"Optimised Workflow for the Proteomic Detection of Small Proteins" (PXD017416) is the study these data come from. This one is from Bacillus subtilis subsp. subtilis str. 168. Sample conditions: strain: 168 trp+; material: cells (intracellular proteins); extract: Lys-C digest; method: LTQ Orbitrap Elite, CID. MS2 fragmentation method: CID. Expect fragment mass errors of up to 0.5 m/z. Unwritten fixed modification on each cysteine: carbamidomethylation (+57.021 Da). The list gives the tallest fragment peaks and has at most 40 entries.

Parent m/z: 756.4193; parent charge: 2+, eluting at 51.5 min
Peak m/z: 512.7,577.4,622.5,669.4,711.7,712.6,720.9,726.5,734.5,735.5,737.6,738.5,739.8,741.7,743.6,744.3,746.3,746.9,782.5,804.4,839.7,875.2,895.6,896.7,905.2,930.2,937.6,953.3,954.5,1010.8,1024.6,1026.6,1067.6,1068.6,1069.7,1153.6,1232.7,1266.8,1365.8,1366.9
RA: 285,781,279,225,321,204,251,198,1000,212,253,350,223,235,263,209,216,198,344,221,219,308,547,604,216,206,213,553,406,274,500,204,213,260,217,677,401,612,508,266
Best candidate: [Delta:H(2)C(2)]-LERDELIEELVK
How sure: likely
Measured neutral mass: 1510.824 Da
Peaks accounted for:
577.4	b9^2
1153.6	b9
1266.8	b10
895.6	b7
1365.8	b11
1024.6	b8
782.5	b6
622.5	y10^2
1366.9	b11 iso1
669.4	b5